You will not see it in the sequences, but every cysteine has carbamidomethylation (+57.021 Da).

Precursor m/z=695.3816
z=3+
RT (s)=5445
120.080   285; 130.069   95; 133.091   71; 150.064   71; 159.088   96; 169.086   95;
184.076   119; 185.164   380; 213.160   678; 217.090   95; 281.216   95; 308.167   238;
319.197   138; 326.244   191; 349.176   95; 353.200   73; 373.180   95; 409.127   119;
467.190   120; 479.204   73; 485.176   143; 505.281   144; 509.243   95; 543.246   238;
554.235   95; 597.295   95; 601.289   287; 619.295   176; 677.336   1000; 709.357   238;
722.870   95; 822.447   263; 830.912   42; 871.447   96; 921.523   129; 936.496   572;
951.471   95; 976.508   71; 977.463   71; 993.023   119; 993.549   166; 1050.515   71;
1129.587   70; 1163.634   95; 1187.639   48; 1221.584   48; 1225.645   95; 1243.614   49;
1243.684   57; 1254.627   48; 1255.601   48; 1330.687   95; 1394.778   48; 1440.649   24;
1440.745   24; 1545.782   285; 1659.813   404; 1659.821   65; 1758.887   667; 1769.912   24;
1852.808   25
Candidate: VLIVNTNSGGHAVIGFWTAK
Match confidence: confident
Other contenders: none close
Calculated monoisotopic mass: 2083.1215 Da
Precursor mass error: +0.7 ppm
Bond coverage: 12 of 19
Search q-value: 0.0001
Order taken from the database: S8-A12, G15-F16, T18-K20
Matched peaks: 319.197 (y3), 505.281 (y4), 709.357 (y6), 822.447 (y7), 921.523 (y8), 1330.687 (y13), 722.870 (y14++), 1545.782 (y15), 1659.821 (y16), 1758.887 (y17), 936.496 (y18++), 993.023 (y19++), 213.160 (b2), 326.244 (b3), 1163.634 (b12), 1225.645 (y12-H2O), 871.447 (y17-NH3++), 185.164 (a2), 120.080 (imm F)

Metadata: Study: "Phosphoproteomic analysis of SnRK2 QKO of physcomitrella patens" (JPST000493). The sample was digested using trypsin. The measurements were made on TripleTOF 5600.